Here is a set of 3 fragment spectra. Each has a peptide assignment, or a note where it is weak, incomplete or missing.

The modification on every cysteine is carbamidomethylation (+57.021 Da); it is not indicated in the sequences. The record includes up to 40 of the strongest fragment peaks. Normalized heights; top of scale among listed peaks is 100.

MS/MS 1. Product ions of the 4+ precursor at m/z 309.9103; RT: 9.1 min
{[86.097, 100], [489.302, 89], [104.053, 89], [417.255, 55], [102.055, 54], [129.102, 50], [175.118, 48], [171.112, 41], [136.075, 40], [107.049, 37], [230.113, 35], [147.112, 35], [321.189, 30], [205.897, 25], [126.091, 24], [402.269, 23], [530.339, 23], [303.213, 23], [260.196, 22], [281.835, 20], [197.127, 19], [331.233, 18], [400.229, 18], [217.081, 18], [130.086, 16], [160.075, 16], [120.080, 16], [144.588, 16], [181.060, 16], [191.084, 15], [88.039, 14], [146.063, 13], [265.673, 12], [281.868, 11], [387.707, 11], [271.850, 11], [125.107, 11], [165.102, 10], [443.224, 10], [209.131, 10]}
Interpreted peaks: 175.118 y1 +R, 303.213 y2 +K, 417.255 y3 +N, 209.131 y3²⁺, 530.339 y4 +I, 265.673 y4²⁺, 387.707 y6²⁺ +DE, 171.112 b1 +[Acetyl]-K, 400.229 y3-NH3, 321.189 y5-H2O²⁺, 443.224 y7-H2O²⁺, 86.097 imm L/I, 88.039 imm D, 102.055 imm E, 136.075 imm Y
Call: [Acetyl]-KYEDEINKR (confidence 0.75) or K[Acetyl]YEDEINKR (confidence 0.25)

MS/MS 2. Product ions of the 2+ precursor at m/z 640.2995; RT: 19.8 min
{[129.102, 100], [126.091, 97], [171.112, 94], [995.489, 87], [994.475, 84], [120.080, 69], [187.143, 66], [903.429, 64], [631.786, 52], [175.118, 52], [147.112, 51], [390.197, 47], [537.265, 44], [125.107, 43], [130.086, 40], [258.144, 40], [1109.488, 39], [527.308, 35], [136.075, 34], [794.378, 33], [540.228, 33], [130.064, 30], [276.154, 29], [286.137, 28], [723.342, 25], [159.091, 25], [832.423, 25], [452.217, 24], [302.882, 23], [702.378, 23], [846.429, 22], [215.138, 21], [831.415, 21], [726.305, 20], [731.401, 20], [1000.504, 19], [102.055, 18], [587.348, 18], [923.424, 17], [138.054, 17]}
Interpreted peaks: 147.112 y1 +K, 276.154 y2 +E, 390.197 y3 +N, 537.265 y4 +F, 723.342 y5 +W, 794.378 y6 +A, 923.424 y7 +E, 1109.488 y9 +DA, 171.112 b1 +[Acetyl]-K, 286.137 b2 +D, 129.102 y1-H2O, 130.086 y1-NH3, 540.228 b5-NH3, 726.305 b6-NH3, 258.144 a2, 631.786 precursor-NH3²⁺, 102.055 imm E, 120.080 imm F, 159.091 imm W
Call: [Acetyl]-KDAEAWFNEK (confidence 0.95)
Protein's organism: Homo sapiens

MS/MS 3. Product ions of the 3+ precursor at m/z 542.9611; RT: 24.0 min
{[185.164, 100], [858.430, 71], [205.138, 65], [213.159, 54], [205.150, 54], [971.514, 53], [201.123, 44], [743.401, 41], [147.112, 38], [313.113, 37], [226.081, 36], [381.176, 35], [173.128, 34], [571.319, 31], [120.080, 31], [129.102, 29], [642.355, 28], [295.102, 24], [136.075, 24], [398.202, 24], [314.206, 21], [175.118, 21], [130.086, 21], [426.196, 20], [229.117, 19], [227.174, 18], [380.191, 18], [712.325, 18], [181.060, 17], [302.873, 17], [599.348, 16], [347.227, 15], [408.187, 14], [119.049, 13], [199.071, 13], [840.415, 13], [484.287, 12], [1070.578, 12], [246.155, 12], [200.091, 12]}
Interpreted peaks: 147.112 y1 +K, 347.227 y3 +SI, 484.287 y4 +H, 571.319 y5 +S, 642.355 y6 +A, 743.401 y7 +T, 858.430 y8 +D, 971.514 y9 +L, 1070.578 y10 +V, 129.102 y1-H2O, 130.086 y1-NH3, 840.415 y8-H2O, 226.081 b2-H2O, 313.113 b3-H2O, 426.196 b4-H2O, 314.206 internal SLL
Call: ENSLLVLDTASHSIK (confidence 0.99)
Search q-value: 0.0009
Protein's organism: Mus musculus

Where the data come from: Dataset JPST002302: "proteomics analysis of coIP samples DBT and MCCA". The sample is from Mus musculus. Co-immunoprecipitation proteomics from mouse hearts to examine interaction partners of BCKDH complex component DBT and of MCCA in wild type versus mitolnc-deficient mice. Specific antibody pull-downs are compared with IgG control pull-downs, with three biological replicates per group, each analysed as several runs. Peptides were produced with trypsin as the protease. Which instrument and fragmentation? Q Exactive and HCD.